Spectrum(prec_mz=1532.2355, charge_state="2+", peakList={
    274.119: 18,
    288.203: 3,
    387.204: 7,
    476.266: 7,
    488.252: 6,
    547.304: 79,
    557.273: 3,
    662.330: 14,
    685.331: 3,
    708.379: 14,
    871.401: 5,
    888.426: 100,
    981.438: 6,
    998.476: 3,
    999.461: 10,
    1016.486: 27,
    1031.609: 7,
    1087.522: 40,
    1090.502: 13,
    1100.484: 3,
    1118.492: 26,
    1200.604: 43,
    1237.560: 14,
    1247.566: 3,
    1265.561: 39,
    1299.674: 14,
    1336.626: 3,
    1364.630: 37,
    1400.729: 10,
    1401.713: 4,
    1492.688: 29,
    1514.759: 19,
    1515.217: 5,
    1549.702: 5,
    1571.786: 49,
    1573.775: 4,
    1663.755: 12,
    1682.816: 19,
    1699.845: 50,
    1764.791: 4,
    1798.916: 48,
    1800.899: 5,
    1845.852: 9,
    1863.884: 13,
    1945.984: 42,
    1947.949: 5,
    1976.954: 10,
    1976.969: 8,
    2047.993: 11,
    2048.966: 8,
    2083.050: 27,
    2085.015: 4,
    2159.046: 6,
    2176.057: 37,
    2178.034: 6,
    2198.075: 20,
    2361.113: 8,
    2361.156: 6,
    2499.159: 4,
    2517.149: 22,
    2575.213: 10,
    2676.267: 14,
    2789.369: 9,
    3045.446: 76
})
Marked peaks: b2 = 274.12; y2 = 288.20; b3 = 387.20; y4 = 476.27; b4 = 488.25; y5 = 547.30; b5-18 = 557.27; y6 = 662.33; b6-18 = 685.33; y8-17 = 871.40; y8 = 888.43; b8 = 981.44; y9-18 = 998.48; y9-17 = 999.46; y9 = 1016.49; y10 = 1087.52; a9 = 1090.50; b9-18 = 1100.48; b9 = 1118.49; y11 = 1200.60; a10 = 1237.56; b10 = 1265.56; y12 = 1299.67; a11 = 1336.63; b11 = 1364.63; y13 = 1400.73; b12 = 1492.69; y14 = 1514.76; b13 = 1549.70; y15 = 1571.79; b14 = 1663.76; y16-17 = 1682.82; y16 = 1699.85; b15 = 1764.79; y17 = 1798.92; b16-18 = 1845.85; b16 = 1863.88; y18 = 1945.98; b17 = 1976.95; b18 = 2047.99; y19 = 2083.05; b19 = 2176.06; y20 = 2198.08; b22-18 = 2499.16
ID: SWITSQYDHFVQGNTVLAQPEDAGMIR 0.99
Elemental formula: C135H203N37O43S | Monoisotopic mass: 3062.4556 Da | Precursor error: +0.3 ppm | Matched intensity: 81% | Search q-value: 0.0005 | Protein: Phosphoribosylformylglycinamidine synthase subunit PurL (purL, A0ABY3Z3V4) | Species: Streptomyces rimosus

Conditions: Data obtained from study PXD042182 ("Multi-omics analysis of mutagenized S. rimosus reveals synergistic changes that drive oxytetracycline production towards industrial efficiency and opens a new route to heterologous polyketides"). The sample derives from Streptomyces rimosus subsp. rimosus. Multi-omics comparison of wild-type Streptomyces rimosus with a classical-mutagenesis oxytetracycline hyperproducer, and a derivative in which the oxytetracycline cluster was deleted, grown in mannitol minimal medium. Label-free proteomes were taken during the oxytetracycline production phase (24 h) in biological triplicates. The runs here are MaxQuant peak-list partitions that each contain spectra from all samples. Conditions of this sample: material: cells. The protease here was trypsin. Acquired on Q Exactive HF. The software merged each recognised isotope cluster into one peak at charge 1.